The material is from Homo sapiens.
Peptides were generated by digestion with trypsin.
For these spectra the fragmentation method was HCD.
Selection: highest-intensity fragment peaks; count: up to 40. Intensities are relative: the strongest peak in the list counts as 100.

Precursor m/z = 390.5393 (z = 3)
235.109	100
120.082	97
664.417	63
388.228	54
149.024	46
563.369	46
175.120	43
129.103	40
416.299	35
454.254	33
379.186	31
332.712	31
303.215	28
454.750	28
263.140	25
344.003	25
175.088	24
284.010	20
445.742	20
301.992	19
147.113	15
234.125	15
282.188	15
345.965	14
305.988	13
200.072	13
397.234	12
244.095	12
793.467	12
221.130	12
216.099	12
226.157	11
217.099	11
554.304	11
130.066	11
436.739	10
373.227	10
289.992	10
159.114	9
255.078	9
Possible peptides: {"N[+0.9840]FNETFLKR": "75%", "NFN[+0.9840]ETFLKR": "25%"}
The peaks do not settle the modification site.
Measured neutral mass: 1168.596 Da
Interpreted peaks under the best match: 235.109 is a2 | 120.082 is imm. F | 664.417 is y5 | 388.228 is y6-18^2 | 563.369 is y4 | 175.120 is y1 | 416.299 is y3 | 454.254 is y7^2 | 332.712 is y5^2 | 303.215 is y2 | 445.742 is y7-17^2 | 282.188 is y4^2 | 397.234 is y6^2 | 244.095 is int NE | 793.467 is y6 | 216.099 is int NE-28